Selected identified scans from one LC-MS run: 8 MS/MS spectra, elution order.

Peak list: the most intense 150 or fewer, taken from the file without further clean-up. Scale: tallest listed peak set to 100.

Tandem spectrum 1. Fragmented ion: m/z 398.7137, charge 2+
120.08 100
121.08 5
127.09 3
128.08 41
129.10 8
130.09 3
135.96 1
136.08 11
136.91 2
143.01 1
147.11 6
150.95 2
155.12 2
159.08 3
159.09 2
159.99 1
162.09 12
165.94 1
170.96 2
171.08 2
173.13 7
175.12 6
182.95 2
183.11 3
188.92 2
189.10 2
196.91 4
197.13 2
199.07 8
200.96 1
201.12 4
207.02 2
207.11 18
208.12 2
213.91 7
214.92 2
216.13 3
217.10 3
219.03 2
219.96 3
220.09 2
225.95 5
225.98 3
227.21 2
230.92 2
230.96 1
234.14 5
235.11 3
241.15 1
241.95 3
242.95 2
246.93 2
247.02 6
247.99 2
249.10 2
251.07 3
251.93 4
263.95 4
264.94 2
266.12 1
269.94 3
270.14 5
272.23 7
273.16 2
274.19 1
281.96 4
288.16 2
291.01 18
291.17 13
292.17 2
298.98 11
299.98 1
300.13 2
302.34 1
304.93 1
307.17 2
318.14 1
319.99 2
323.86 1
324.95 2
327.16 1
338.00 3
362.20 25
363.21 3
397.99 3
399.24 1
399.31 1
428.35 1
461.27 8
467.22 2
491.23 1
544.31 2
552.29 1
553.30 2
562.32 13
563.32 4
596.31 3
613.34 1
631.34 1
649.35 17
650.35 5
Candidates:
  FSTVAGSK, secure, 99%
Fragment ions:
120.08	F immonium
121.08	F immonium isotope
129.10	y1-H2O
130.09	y1-NH3
147.11	y1
173.13	internal TV-CO
183.11	internal TV-H2O
201.12	internal TV
207.11	a2
208.12	a2 isotope
216.13	y2-H2O
217.10	b2-H2O
234.14	y2
235.11	b2
270.14	internal STV-H2O
273.16	y3-H2O
288.16	internal STV
291.17	y3
292.17	y3 isotope
318.14	b3-H2O
362.20	y4
363.21	y4 isotope
461.27	y5
544.31	y6-H2O
562.32	y6
563.32	y6 isotope
631.34	y7-H2O
649.35	y7
650.35	y7 isotope

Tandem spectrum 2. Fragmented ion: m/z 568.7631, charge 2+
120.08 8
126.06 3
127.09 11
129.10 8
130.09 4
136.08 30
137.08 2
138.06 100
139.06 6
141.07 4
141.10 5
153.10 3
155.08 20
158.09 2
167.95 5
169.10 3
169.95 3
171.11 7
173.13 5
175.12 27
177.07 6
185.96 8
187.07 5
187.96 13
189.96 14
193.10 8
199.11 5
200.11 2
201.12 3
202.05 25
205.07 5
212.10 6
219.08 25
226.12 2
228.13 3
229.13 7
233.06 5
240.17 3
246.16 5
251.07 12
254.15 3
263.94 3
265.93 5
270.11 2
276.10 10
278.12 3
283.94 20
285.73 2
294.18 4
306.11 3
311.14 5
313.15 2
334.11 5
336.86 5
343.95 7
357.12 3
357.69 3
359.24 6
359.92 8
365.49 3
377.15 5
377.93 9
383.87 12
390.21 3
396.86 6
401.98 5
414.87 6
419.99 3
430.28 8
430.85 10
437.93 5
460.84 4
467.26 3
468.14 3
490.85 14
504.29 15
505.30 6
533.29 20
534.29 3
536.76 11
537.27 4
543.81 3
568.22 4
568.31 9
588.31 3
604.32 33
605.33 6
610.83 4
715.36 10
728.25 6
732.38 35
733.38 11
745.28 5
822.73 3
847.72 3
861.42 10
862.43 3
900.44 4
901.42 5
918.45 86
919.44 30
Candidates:
  AM[+15.9949]GEQACALAR, probable, 90%
Fragment ions:
155.08	b2-CH4SO
158.09	y1-NH3
175.12	y1
212.10	b3-CH4SO
219.08	b2
229.13	y2-NH3
246.16	y2
276.10	b3
334.11	internal M[+15.9949]GE
359.24	y3
430.28	y4
533.29	y5
534.29	y5 isotope
536.76	precursor-CH4SO^2+
537.27	precursor-CH4SO^2+ isotope
604.32	y6
605.33	y6 isotope
715.36	y7-NH3
732.38	y7
733.38	y7 isotope
861.42	y8
862.43	y8 isotope
900.44	y9-H2O
901.42	y9-NH3
918.45	y9
919.44	y9 isotope

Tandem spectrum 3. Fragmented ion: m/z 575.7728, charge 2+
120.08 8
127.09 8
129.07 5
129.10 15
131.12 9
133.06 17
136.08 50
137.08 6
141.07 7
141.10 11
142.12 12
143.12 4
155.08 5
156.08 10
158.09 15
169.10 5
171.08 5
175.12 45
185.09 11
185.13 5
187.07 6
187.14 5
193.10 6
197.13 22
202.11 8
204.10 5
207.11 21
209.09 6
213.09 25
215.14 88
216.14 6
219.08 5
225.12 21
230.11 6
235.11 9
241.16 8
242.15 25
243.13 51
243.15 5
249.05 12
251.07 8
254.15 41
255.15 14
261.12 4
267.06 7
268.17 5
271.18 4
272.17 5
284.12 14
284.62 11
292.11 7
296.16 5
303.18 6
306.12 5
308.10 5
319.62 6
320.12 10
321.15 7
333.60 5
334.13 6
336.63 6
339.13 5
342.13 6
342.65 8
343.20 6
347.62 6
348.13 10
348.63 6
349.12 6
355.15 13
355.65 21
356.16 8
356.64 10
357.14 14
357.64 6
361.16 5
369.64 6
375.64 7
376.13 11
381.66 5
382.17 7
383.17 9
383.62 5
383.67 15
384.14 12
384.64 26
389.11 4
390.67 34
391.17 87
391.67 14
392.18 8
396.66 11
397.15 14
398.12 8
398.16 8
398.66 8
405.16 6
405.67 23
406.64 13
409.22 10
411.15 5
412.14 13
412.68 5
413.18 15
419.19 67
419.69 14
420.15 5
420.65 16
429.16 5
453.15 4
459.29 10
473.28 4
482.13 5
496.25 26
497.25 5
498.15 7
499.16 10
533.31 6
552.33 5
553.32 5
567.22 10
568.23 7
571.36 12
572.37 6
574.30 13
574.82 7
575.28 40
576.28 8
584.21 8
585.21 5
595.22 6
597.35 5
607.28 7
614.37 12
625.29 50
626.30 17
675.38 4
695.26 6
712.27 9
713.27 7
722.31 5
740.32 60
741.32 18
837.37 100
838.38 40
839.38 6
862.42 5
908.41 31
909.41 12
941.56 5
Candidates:
  ELAPDESAYR, secure, 99%
Fragment ions:
136.08	Y immonium
137.08	Y immonium isotope
158.09	y1-NH3
175.12	y1
215.14	a2
216.14	a2 isotope
225.12	b2-H2O
243.13	b2
296.16	b3-H2O
321.15	y2-NH3
342.13	internal PDE
409.22	y3
419.19	y7^2+
419.69	y7^2+ isotope
429.16	internal PDES
496.25	y4
497.25	y4 isotope
607.28	y5-H2O
625.29	y5
626.30	y5 isotope
722.31	y6-H2O
740.32	y6
741.32	y6 isotope
837.37	y7
838.38	y7 isotope
839.38	y7 2nd isotope
908.41	y8
909.41	y8 isotope

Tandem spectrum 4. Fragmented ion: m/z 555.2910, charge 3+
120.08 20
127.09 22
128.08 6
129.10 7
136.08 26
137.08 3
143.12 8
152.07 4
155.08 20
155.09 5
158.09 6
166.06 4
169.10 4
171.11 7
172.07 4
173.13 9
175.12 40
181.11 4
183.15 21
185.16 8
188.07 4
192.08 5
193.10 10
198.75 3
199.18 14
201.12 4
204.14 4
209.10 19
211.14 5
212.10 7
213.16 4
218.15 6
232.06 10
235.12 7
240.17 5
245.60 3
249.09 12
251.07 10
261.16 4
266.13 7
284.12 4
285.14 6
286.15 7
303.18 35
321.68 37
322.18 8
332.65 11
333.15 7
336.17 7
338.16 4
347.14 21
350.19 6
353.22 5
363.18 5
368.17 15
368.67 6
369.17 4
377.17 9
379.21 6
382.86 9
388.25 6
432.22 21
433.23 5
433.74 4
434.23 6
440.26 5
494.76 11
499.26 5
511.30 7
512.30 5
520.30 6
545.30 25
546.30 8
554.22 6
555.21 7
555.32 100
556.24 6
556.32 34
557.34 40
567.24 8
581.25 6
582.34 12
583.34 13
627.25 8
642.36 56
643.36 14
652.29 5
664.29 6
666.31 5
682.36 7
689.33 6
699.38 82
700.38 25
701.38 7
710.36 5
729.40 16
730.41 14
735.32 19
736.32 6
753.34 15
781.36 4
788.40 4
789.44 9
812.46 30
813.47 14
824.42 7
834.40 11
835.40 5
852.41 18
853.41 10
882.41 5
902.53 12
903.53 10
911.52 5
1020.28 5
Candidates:
  APHQM[Oxidation]ATVIGPIEQR, secure, 99%
Fragment ions:
127.09	internal GP-CO
143.12	internal IG-CO
155.08	internal GP
158.09	y1-NH3
169.10	b2
171.11	internal IG
173.13	internal TV-CO
175.12	y1
183.15	internal PI-CO
185.16	internal VI-CO
201.12	internal TV
211.14	internal PI
213.16	internal VI
235.12	internal PH
266.13	internal HQ
286.15	y2-NH3
303.18	y2
321.68	y5^2+
322.18	y5^2+ isotope
350.19	y6^2+
363.18	internal PHQ
368.17	b7-H2O^2+
368.67	b7-H2O^2+ isotope
369.17	b7-H2O^2+ 2nd isotope
377.17	b7^2+
432.22	y3
433.23	y3 isotope
499.26	y13^3+
545.30	y4
546.30	y4 isotope
581.25	b5
642.36	y5
643.36	y5 isotope
652.29	b6
682.36	y6-NH3
699.38	y6
700.38	y6 isotope
701.38	y6 2nd isotope
735.32	b7-H2O
736.32	b7-H2O isotope
753.34	b7
788.40	y14-NH3^2+
812.46	y7
813.47	y7 isotope
834.40	b8-H2O
835.40	b8-H2O isotope
852.41	b8
853.41	b8 isotope
911.52	y8

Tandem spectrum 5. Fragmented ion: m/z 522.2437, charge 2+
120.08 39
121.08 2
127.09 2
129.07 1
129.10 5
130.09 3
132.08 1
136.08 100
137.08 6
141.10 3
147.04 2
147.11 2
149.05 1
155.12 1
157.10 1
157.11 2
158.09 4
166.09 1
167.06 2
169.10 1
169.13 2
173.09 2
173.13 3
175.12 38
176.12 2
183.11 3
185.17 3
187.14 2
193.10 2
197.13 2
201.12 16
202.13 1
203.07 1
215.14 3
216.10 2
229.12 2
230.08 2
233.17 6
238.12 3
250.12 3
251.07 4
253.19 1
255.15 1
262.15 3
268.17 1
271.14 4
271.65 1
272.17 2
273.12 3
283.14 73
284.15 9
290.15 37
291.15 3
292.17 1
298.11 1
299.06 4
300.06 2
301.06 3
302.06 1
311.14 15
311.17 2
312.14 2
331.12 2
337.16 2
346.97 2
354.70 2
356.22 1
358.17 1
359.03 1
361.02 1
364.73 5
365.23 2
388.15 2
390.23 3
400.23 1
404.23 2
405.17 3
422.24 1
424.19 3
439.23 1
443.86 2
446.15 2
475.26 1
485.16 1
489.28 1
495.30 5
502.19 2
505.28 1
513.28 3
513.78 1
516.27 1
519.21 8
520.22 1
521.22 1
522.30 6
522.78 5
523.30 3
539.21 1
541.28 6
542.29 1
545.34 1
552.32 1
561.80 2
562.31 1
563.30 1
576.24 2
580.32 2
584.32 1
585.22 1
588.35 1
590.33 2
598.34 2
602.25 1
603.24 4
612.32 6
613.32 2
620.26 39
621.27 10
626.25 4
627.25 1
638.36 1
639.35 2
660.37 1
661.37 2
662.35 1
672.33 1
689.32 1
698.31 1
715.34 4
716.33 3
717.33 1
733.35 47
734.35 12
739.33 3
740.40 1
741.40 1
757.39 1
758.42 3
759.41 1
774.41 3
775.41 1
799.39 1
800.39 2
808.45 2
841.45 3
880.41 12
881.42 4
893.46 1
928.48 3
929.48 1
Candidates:
  YFITNDDR, secure, 99%
Fragment ions:
120.08	F immonium
121.08	F immonium isotope
136.08	Y immonium
137.08	Y immonium isotope
157.11	y1-H2O
158.09	y1-NH3
175.12	y1
176.12	y1 isotope
187.14	internal IT-CO
197.13	internal IT-H2O
215.14	internal IT
216.10	internal TN
230.08	internal ND
273.12	y2-NH3
283.14	a2
284.15	a2 isotope
290.15	y2
291.15	y2 isotope
311.14	b2
312.14	b2 isotope
331.12	internal TND
358.17	y6-H2O^2+
388.15	y3-NH3
405.17	y3
446.15	internal TNDD
502.19	y4-NH3
519.21	y4
520.22	y4 isotope
602.25	y5-H2O
603.24	y5-NH3
620.26	y5
621.27	y5 isotope
715.34	y6-H2O
716.33	y6-NH3
717.33	y6-NH3 isotope
733.35	y6
734.35	y6 isotope
880.41	y7
881.42	y7 isotope

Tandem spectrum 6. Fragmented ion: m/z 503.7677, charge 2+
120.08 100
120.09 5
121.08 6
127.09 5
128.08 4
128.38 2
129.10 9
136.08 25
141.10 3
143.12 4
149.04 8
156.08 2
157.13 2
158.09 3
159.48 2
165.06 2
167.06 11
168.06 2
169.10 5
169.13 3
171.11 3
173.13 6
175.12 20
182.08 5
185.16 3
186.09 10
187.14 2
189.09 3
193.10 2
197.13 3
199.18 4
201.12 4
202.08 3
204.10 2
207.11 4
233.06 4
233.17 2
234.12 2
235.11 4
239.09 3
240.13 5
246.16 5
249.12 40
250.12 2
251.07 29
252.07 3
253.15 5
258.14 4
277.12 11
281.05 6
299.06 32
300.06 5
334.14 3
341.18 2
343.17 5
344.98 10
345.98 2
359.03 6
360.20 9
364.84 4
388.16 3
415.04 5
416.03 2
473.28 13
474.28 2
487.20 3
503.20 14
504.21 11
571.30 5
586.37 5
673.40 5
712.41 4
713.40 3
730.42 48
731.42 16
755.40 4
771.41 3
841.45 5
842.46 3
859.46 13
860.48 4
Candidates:
  FEGSLINAR, secure, 99%
Fragment ions:
120.08	F immonium
121.08	F immonium isotope
158.09	y1-NH3
173.13	internal SL-CO
175.12	y1
201.12	internal SL
240.13	internal GSL-H2O
246.16	y2
249.12	a2
258.14	internal GSL
277.12	b2
334.14	b3
343.17	y3-NH3
360.20	y3
473.28	y4
586.37	y5
673.40	y6
712.41	y7-H2O
730.42	y7
731.42	y7 isotope
841.45	y8-H2O
842.46	y8-H2O isotope
859.46	y8

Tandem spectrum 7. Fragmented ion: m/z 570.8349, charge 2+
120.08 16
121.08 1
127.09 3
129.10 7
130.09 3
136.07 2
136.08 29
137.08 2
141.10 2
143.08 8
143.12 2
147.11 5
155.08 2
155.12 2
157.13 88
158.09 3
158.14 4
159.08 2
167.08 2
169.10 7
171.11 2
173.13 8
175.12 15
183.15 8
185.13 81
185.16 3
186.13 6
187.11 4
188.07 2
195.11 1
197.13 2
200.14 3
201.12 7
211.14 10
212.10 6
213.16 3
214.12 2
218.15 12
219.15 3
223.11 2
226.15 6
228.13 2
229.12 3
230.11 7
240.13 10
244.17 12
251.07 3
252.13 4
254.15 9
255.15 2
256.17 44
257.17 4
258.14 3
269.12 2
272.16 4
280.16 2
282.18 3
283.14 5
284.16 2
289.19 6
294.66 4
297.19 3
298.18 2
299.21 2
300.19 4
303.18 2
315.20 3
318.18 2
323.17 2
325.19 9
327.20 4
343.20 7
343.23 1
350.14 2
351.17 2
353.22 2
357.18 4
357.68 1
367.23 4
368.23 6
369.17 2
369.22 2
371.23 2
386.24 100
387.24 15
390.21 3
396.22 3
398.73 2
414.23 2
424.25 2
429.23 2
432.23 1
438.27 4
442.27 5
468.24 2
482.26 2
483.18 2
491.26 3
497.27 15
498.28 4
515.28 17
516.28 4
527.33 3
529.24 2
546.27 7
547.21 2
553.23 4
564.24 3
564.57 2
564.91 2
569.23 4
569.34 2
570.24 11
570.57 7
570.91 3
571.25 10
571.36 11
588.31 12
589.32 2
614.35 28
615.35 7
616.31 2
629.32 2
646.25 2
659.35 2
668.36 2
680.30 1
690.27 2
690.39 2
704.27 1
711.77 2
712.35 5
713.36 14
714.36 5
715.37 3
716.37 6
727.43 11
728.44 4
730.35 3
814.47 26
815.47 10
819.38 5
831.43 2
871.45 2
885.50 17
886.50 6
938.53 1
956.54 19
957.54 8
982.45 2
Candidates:
  ALAASLVEPAAK, secure, 99%
Fragment ions:
129.10	y1-H2O
130.09	y1-NH3
141.10	internal PA-CO
143.08	internal AA
147.11	y1
157.13	a2
158.14	a2 isotope
159.08	internal AS
169.10	internal PA
185.13	b2
185.16	internal LV-CO
186.13	b2 isotope
200.14	y2-H2O
201.12	y2-NH3
212.10	internal AAS-H2O
213.16	internal LV
218.15	y2
229.12	internal VE
230.11	internal AAS
240.13	internal PAA
256.17	b3
257.17	b3 isotope
272.16	y3-NH3
282.18	internal SLV-H2O
289.19	y3
299.21	a4
300.19	internal SLV
327.20	b4
343.20	internal LAAS
368.23	y4-H2O
369.17	internal EPAA
371.23	internal ASLV
386.24	y4
387.24	y4 isotope
396.22	b5-H2O
398.73	y8-H2O^2+
414.23	b5
429.23	internal SLVE
497.27	y5-H2O
498.28	y5-H2O isotope
515.28	y5
516.28	y5 isotope
614.35	y6
615.35	y6 isotope
727.43	y7
728.44	y7 isotope
814.47	y8
815.47	y8 isotope
885.50	y9
886.50	y9 isotope
938.53	y10-H2O
956.54	y10
957.54	y10 isotope

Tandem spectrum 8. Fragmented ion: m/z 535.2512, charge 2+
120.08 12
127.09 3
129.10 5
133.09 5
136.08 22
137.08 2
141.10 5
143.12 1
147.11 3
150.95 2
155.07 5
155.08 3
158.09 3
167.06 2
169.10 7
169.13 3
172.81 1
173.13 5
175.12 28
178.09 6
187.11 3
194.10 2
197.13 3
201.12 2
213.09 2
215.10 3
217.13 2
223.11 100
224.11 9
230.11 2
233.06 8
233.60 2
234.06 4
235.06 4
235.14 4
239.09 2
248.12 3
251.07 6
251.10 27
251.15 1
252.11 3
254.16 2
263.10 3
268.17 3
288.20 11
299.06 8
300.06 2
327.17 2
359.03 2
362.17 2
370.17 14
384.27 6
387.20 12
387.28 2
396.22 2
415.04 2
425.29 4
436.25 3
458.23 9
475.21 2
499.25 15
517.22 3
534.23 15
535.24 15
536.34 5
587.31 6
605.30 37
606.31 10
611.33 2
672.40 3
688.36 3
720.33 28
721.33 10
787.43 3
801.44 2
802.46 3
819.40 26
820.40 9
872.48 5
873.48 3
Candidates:
  SYVDFAPDR, secure, 99%
Fragment ions:
120.08	F immonium
136.08	Y immonium
137.08	Y immonium isotope
141.10	internal AP-CO
158.09	y1-NH3
169.10	internal AP
175.12	y1
187.11	internal VD-CO
213.09	internal PD
215.10	internal VD
223.11	a2
224.11	a2 isotope
251.10	b2
252.11	b2 isotope
263.10	internal DF
362.17	internal VDF
370.17	y3-NH3
387.20	y3
605.30	y5
606.31	y5 isotope
720.33	y6
721.33	y6 isotope
819.40	y7
820.40	y7 isotope

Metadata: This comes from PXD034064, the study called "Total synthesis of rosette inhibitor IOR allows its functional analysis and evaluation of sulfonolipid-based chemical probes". The protein sample was treated with trypsin for digestion.